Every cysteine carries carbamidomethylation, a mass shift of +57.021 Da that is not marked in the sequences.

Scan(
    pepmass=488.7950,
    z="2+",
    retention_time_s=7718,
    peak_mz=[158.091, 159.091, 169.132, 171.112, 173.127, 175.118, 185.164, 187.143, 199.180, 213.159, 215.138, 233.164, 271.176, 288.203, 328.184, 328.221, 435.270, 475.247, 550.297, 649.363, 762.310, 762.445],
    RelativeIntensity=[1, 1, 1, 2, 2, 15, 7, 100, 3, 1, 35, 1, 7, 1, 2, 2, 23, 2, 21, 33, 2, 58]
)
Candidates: {"TLLVDFLR": "99%"}
Theoretical neutral mass: 975.5753 Da
Precursor mass error: +0.1 ppm
Intensity explained: 95%
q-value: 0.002
Precursor neutral mass: 975.575 Da
Ion assignments: {"187.143": "a(2)", "762.445": "y(6)", "215.138": "b(2)", "649.363": "y(5)", "435.270": "y(3)", "550.297": "y(4)", "175.118": "y(1)", "185.164": "int LV-CO", "271.176": "y(2)-NH3", "328.221": "b(3)", "328.184": "int LVD", "288.203": "y(2)", "158.091": "y(1)-NH3", "213.159": "int LV"}

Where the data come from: Proteins were proteolysed with trypsin. The measurements were made on Q Exactive.